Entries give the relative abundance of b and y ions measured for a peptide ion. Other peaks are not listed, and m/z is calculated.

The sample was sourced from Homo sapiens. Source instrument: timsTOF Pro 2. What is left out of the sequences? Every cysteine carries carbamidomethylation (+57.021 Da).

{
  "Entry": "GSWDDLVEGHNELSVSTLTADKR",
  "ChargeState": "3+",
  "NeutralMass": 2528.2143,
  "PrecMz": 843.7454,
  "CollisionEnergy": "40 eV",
  "peaks": {"303.214": [566, "y2"], "402.732": [918, "y7^2"], "446.167": [553, "b4"], "446.248": [733, "y8^2"], "489.278": [454, "y4"], "495.783": [999, "y9^2"], "539.299": [450, "y10^2"], "561.194": [845, "b5"], "590.326": [527, "y5"], "595.841": [639, "y11^2"], "674.278": [47, "b6"], "703.410": [313, "y6"], "785.913": [720, "y14^2"], "804.457": [326, "y7"], "814.424": [849, "y15^2"], "878.945": [575, "y16^2"], "891.489": [827, "y8"], "902.389": [184, "b8"], "913.913": [635, "b17^2"], "928.479": [497, "y17^2"], "985.021": [647, "y18^2"], "1042.535": [635, "y19^2"], "1077.590": [399, "y10"], "1096.469": [343, "b10"], "1100.048": [493, "y20^2"], "1339.555": [570, "b12"]}
}

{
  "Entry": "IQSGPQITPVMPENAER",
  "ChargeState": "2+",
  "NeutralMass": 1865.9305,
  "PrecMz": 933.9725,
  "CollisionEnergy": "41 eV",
  "peaks": {"329.182": [504, "b3"], "375.199": [460, "y3"], "386.203": [380, "b4"], "483.256": [279, "b5"], "611.315": [575, "b6"], "618.284": [420, "y5"], "715.337": [999, "y6"], "724.399": [473, "b7"], "825.446": [420, "b8"], "846.377": [477, "y7"], "1021.568": [221, "b10"], "1042.499": [747, "y9"], "1143.546": [438, "y10"], "1152.608": [566, "b11"], "1625.795": [654, "y15"]}
}

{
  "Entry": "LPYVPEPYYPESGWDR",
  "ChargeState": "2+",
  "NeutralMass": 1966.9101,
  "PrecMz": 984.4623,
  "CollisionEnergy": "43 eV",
  "peaks": {"374.207": [999, "b3"], "473.276": [388, "b4"], "620.279": [192, "y5"], "699.371": [207, "b6"], "846.374": [430, "y7"], "959.487": [165, "b8"], "1269.553": [271, "y10"], "1348.646": [227, "b11"], "1594.717": [207, "y13"]}
}

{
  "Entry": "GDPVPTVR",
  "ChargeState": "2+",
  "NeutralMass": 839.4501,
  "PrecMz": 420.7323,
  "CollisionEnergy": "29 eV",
  "peaks": {"274.187": [569, "y2"], "369.177": [674, "b4"], "375.235": [659, "y3"], "466.230": [502, "b5"], "472.288": [999, "y4"], "571.356": [411, "y5"], "668.409": [392, "y6"]}
}

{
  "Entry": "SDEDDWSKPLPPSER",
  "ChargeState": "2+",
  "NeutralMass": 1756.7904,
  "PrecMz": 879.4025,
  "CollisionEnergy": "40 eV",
  "peaks": {"332.109": [987, "b3"], "488.246": [182, "y4"], "562.163": [840, "b5"], "585.299": [735, "y5"], "698.383": [629, "y6"], "748.242": [400, "b6"], "795.436": [999, "y7"], "923.531": [511, "y8"], "1010.563": [599, "y9"]}
}

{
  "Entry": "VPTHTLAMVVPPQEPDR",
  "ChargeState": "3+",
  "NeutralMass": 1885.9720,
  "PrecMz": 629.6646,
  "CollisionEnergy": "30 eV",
  "peaks": {"290.146": [349, "y2"], "371.180": [319, "y6^2"], "387.199": [426, "y3"], "419.706": [999, "y7^2"], "426.226": [339, "b8^2"], "469.241": [475, "y8^2"], "475.760": [765, "b9^2"], "516.241": [321, "y4"], "525.294": [539, "b10^2"], "622.347": [180, "b12^2"], "644.300": [280, "y5"], "720.404": [457, "b7"], "741.353": [354, "y6"], "838.405": [737, "y7"], "851.444": [570, "b8"], "937.474": [193, "y8"], "950.513": [524, "b9"], "1036.542": [157, "y9"], "1049.581": [365, "b10"]}
}

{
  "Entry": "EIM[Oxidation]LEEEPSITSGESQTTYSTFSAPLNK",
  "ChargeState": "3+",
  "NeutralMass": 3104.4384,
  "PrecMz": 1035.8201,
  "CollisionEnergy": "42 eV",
  "peaks": {"374.240": [601, "y3"], "471.293": [999, "y4"], "503.253": [568, "b4"], "542.330": [305, "y5"], "629.362": [531, "y6"], "665.338": [513, "y12^2"], "761.339": [531, "b6"], "776.430": [390, "y7"], "877.478": [279, "y8"], "890.381": [360, "b7"], "964.510": [401, "y9"], "1108.540": [431, "y21^2"], "1127.573": [330, "y10"], "1173.061": [420, "y22^2"], "1187.550": [427, "b10"], "1228.621": [271, "y11"], "1329.668": [286, "y12"]}
}

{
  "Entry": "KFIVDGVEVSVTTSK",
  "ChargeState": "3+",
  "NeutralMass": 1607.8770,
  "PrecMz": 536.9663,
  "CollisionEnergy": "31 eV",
  "peaks": {"276.171": [280, "b2"], "302.179": [296, "b5^2"], "335.193": [205, "y3"], "361.208": [93, "y7^2"], "389.255": [172, "b3"], "436.240": [999, "y4"], "488.323": [375, "b4"], "535.309": [243, "y5"], "622.341": [465, "y6"], "660.372": [108, "b6"], "667.364": [172, "y13^2"], "688.377": [117, "b13^2"], "721.409": [210, "y7"], "759.440": [145, "b7"], "850.452": [229, "y8"], "888.483": [185, "b8"]}
}

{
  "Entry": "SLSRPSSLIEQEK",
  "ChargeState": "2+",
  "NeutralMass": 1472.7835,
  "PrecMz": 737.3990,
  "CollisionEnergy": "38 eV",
  "peaks": {"404.214": [52, "y3"], "533.257": [404, "y4"], "646.341": [61, "y5"], "715.373": [387, "b7"], "828.457": [999, "b8"], "941.541": [439, "b9"], "1070.584": [456, "b10"], "1327.685": [821, "b12"]}
}

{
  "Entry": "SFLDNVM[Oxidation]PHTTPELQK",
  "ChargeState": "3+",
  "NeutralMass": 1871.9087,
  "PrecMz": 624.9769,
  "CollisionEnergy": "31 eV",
  "peaks": {"235.108": [930, "b2"], "463.219": [574, "b4"], "477.256": [626, "y8^2"], "525.783": [769, "y9^2"], "599.300": [729, "y10^2"], "614.351": [718, "y5"], "630.290": [402, "b11^2"], "648.834": [999, "y11^2"], "676.330": [626, "b6"], "705.856": [649, "y12^2"], "763.369": [999, "y13^2"], "816.446": [350, "y7"], "819.911": [884, "y14^2"], "893.446": [413, "y15^2"], "953.505": [666, "y8"], "1050.558": [746, "y9"], "1197.593": [655, "y10"]}
}